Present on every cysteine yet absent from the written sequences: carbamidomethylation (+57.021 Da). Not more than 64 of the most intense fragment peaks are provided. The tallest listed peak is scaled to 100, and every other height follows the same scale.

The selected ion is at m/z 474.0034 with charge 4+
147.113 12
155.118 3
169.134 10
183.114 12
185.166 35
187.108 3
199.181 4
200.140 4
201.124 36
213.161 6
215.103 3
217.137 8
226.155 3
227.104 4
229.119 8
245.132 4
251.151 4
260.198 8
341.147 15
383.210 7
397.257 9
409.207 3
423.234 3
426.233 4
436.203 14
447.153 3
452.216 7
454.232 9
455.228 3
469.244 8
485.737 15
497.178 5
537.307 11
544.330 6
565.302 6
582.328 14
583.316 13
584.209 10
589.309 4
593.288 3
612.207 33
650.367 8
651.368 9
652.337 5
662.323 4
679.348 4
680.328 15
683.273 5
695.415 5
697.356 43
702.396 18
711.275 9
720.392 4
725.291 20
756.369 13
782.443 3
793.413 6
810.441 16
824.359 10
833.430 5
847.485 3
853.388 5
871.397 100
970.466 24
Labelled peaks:
147.11 → y1
260.20 → y2
397.26 → y3
544.33 → y4
756.37 → y6
871.40 → y7
436.20 → y7++
970.47 → y8
485.74 → y8++
229.12 → b2
583.32 → b5
697.36 → b6
810.44 → b7
853.39 → y7-H2O
565.30 → b5-H2O
679.35 → b6-H2O
680.33 → b6-NH3
793.41 → b7-NH3
201.12 → a2
782.44 → a7
185.17 → internal LV-CO
187.11 → internal VD-CO
213.16 → internal LV
215.10 → internal VD
226.16 → internal KP
227.10 → internal PE
251.15 → internal HI
341.15 → internal PEN
454.23 → internal PENI
469.24 → internal KPEN
497.18 → internal N(-17.03)DFH
Rank 1: DLKPENILVDN(-17.03)DFHIK
Chance of being right: 0.75

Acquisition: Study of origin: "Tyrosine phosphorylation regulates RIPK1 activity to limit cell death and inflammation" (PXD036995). Organism of origin: Homo sapiens. Experimental condition: strain: HEK293T; material: cells; genotype: overexpression of Flag-tagged human RIPK1; treatment: anti-Flag pull-down of Flag-RIPK1; extract: anti-Flag immunoprecipitate, in-gel tryptic digest. The digest was prepared with trypsin. Spectra were acquired by HCD fragmentation; the instrument was Orbitrap Fusion.